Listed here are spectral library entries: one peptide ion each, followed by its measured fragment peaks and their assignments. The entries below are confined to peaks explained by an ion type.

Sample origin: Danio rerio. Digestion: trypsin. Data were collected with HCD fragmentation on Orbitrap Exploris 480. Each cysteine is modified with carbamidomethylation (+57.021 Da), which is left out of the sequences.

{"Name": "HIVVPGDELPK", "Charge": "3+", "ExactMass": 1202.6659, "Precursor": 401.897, "mz": [110.071,129.102,147.112,223.156,244.166,251.151,270.107,332.208,350.220,378.201,399.153,449.289,601.314,658.340,755.389], "intensity": [100,32,26,35,77,48,19,67,95,43,21,70,15,41,30], "ann": ["H immonium","y1-H2O","y1","a2","y2","b2","int PGD","b3-H2O","b3","y7^2","int PGDE","b4","y5","y6","y7"]}
Estimated probability: 99%

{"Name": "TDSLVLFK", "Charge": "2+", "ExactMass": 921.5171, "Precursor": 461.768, "mz": [120.081,129.102,130.087,147.113,173.128,189.087,201.123,213.160,217.082,286.104,294.182,300.192,304.116,316.151,399.184,407.266,413.278,415.219,506.335,619.418,706.450,821.483], "intensity": [100,34,14,47,44,78,36,17,75,18,67,47,20,16,12,53,20,19,52,22,97,40], "ann": ["F immonium","y1-H2O","y1-NH3","y1","int SL-CO","a2","int SL","int LV","b2","b3-H2O","y2","int SLV","b3","int DSL","b4-H2O","y3","int SLVL","int DSLV","y4","y5","y6","y7"]}
Estimated probability: 99%

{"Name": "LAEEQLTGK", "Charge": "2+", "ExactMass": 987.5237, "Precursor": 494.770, "mz": [129.102,130.086,147.113,157.134,173.093,185.129,201.089,201.124,204.135,258.110,305.182,369.141,387.149,418.267,529.302,546.327,657.358,675.367,786.398,804.409,857.437,875.447], "intensity": [81,25,80,93,7,62,12,64,23,7,41,16,12,24,9,16,8,42,19,100,8,95], "ann": ["y1-H2O","y1-NH3","y1","a2","int AE-CO","b2","int AE","y4-NH3^2","y2","int EQ","y3","int EEQ-H2O","int EEQ","y4","y5-NH3","y5","y6-H2O","y6","y7-H2O","y7","y8-H2O","y8"]}
Estimated probability: 99%

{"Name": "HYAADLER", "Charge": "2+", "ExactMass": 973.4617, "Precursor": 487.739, "mz": [110.071,136.076,175.119,273.135,301.129,354.155,417.246,558.234,603.304,674.345,837.410], "intensity": [100,4,18,36,23,8,20,4,10,65,68], "ann": ["H immonium","Y immonium","y1","a2","b2","b3-H2O","y3","b5","y5","y6","y7"]}
Estimated probability: 99%